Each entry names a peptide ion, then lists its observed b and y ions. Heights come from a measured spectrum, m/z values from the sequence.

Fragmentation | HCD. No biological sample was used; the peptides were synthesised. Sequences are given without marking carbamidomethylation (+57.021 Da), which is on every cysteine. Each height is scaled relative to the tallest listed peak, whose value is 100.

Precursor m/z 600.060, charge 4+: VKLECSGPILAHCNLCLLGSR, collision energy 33
175.119 (I=22) [y1] 216.632 (I=7) [y4++] 228.171 (I=12) [b2] 262.151 (I=6) [y2] 319.172 (I=100) [y3]
341.255 (I=4) [b3] 387.694 (I=3) [b7++] 432.257 (I=95) [y4] 470.297 (I=3) [b4] 541.953 (I=2) [y14+++]
545.341 (I=65) [y5] 564.957 (I=2) [b15+++] 615.298 (I=14) [y10++] 618.300 (I=2) [b16+++] 630.328 (I=4) [b5]
650.816 (I=9) [y11++] 653.353 (I=3) [b12++] 705.371 (I=40) [y6] 707.358 (I=19) [y12++] 717.360 (I=4) [b6]
733.368 (I=9) [b13++] 763.900 (I=9) [y13++] 774.381 (I=21) [b7] 790.390 (I=50) [b14++] 812.427 (I=11) [y14++]
818.455 (I=5) [y7] 840.937 (I=4) [y15++] 846.932 (I=27) [b15++] 871.434 (I=3) [b8] 884.453 (I=2) [y16++]
926.947 (I=10) [b16++] 932.498 (I=7) [y8] 983.489 (I=4) [b17++] 984.518 (I=10) [b9] 1092.529 (I=8) [y9]
1168.639 (I=5) [b11] 1229.588 (I=4) [y10]

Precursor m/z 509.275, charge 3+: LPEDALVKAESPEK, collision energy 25
147.113 (I=3) [y1] 211.144 (I=4) [b2] 373.208 (I=1) [y3] 394.711 (I=3) [y7++] 460.240 (I=4) [y4]
526.251 (I=4) [b5] 536.306 (I=4) [y10++] 589.283 (I=3) [y5] 593.819 (I=7) [y11++] 639.335 (I=1) [b6]
658.341 (I=27) [y12++] 660.320 (I=8) [y6] 690.356 (I=3) [b13++] 706.867 (I=100) [y13++] 788.415 (I=4) [y7]
887.483 (I=1) [y8]

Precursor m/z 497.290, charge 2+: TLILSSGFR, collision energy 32
175.119 (I=6) [y1] 215.139 (I=81) [b2] 328.223 (I=17) [b3] 379.209 (I=4) [y3] 466.241 (I=12) [y4]
553.273 (I=70) [y5] 666.357 (I=97) [y6] 779.441 (I=100) [y7] 892.525 (I=2) [y8]

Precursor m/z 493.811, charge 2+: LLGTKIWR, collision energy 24
175.119 (I=11) [y1] 227.175 (I=30) [b2] 284.197 (I=4) [b3] 301.692 (I=2) [y4++] 352.216 (I=3) [y5++]
361.198 (I=5) [y2] 380.727 (I=55) [y6++] 385.245 (I=3) [b4] 437.269 (I=61) [y7++] 474.282 (I=15) [y3]
513.340 (I=2) [b5] 602.377 (I=14) [y4] 626.424 (I=3) [b6] 703.425 (I=11) [y5] 760.446 (I=100) [y6]
812.503 (I=1) [b7] 873.531 (I=8) [y7]

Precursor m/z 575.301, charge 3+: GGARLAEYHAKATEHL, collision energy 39
115.050 (I=2) [b2] 132.102 (I=7) [y1] 186.087 (I=3) [b3] 269.161 (I=45) [y2] 342.188 (I=10) [b4]
398.203 (I=5) [y3] 453.743 (I=4) [y8++] 455.272 (I=2) [b5] 478.241 (I=26) [b9++] 499.251 (I=6) [y4]
513.759 (I=12) [b10++] 526.310 (I=11) [b6] 535.275 (I=4) [y9++] 570.288 (I=13) [y5] 577.807 (I=5) [b11++]
613.325 (I=9) [b12++] 655.352 (I=100) [b7] 663.849 (I=3) [b13++] 698.383 (I=14) [y6] 769.420 (I=10) [y7]
818.416 (I=78) [b8] 955.474 (I=9) [b9] 1026.512 (I=7) [b10]

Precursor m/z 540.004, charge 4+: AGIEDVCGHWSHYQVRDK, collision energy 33
129.066 (I=20) [b2] 147.113 (I=23) [y1] 242.150 (I=12) [b3] 262.140 (I=2) [y2] 270.149 (I=3) [y6+++]
404.719 (I=11) [y6++] 473.249 (I=13) [y7++] 516.765 (I=16) [y8++] 517.309 (I=9) [y4] 524.909 (I=22) [y12+++]
557.932 (I=21) [y13+++] 596.274 (I=32) [y14+++] 609.804 (I=27) [y9++] 639.288 (I=40) [y15+++] 645.368 (I=26) [y5]
675.288 (I=3) [b12++] 676.983 (I=9) [y16+++] 678.334 (I=27) [y10++] 695.990 (I=4) [y17+++] 706.845 (I=63) [y11++]
786.860 (I=100) [y12++] 808.431 (I=29) [y6] 836.394 (I=32) [y13++] 893.908 (I=43) [y14++] 945.490 (I=11) [y7]
958.429 (I=42) [y15++] 1032.522 (I=21) [y8] 1218.601 (I=14) [y9]

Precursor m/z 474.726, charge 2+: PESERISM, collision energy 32
150.058 (I=7) [y1] 227.103 (I=17) [b2] 237.090 (I=5) [y2] 300.143 (I=6) [b5++] 314.135 (I=1) [b3]
356.685 (I=2) [b6++] 400.201 (I=6) [b7++] 506.276 (I=6) [y4] 599.278 (I=4) [b5] 635.318 (I=7) [y5]
712.362 (I=2) [b6] 722.350 (I=100) [y6] 799.394 (I=3) [b7] 851.393 (I=91) [y7]